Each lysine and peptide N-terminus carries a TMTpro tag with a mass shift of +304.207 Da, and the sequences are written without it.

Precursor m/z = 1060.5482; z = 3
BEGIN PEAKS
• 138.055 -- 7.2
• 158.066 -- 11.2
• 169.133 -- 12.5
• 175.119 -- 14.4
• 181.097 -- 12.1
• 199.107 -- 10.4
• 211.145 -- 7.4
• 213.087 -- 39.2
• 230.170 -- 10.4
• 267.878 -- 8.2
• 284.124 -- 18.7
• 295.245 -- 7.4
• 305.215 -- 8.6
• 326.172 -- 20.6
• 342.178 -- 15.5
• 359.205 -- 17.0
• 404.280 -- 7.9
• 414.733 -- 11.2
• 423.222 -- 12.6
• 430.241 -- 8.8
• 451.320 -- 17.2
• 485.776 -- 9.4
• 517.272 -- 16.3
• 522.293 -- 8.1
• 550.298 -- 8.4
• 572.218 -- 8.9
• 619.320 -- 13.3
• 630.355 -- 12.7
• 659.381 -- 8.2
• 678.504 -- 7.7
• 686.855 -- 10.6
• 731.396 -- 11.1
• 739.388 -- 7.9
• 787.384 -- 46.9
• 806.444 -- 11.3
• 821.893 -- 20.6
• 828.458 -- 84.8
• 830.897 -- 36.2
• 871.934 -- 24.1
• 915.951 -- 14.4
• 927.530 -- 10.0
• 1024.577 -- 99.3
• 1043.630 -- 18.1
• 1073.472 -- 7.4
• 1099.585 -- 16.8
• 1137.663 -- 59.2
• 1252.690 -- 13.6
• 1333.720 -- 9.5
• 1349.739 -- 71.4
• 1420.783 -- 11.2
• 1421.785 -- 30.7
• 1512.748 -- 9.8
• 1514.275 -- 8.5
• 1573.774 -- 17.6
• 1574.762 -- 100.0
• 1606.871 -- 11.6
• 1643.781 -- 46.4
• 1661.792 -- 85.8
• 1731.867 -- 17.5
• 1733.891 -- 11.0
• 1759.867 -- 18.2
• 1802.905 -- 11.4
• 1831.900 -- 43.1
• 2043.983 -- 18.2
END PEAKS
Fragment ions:
* 1024.577 = y10
* 828.458 = y8
* 1349.739 = y13
* 1137.663 = y11
* 787.384 = b11^2
* 1643.781 = b12-NH3
* 213.087 = internal PD
* 830.897 = b12^2
* 326.172 = internal PDL
* 821.893 = b12-H2O^2
* 284.124 = internal APD
* 1759.867 = b13
* 1573.774 = b11
* 1731.867 = a13
* 359.205 = y3
* 1099.585 = b6
* 517.272 = y5
* 342.178 = y3-NH3
* 175.119 = y1
* 915.951 = b14^2
* 1252.690 = y12
* 630.355 = y6
* 423.222 = internal PDLP
* 181.097 = internal PT-H2O
* 1606.871 = y16
* 806.444 = b4-NH3
* 1420.783 = y14
* 414.733 = y8^2
* 731.396 = y7
* 199.107 = internal PT
* 927.530 = y9
* 485.776 = b5^2
* 430.241 = y4
* 305.215 = cleaved tag
* 550.298 = b6^2
* 659.381 = b3-NH3
* 522.293 = internal PDLPV
* 211.145 = internal LP
Sequence: RSQFFEQGSSDSVAPDLPVPTLSAPSR (confident, 99%)
Matched intensity: 63%
Bond coverage: 17 of 26
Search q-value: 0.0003
Taxon: Mus musculus
Precursor neutral mass: 3178.623 Da

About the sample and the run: The biological material was derived from Mus musculus. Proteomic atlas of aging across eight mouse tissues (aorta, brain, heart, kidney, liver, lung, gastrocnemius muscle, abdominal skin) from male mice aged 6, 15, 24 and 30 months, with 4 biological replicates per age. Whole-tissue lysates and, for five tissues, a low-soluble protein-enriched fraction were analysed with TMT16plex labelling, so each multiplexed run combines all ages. The peptides result from digestion with trypsin. Note that the instrument was Orbitrap Fusion Lumos.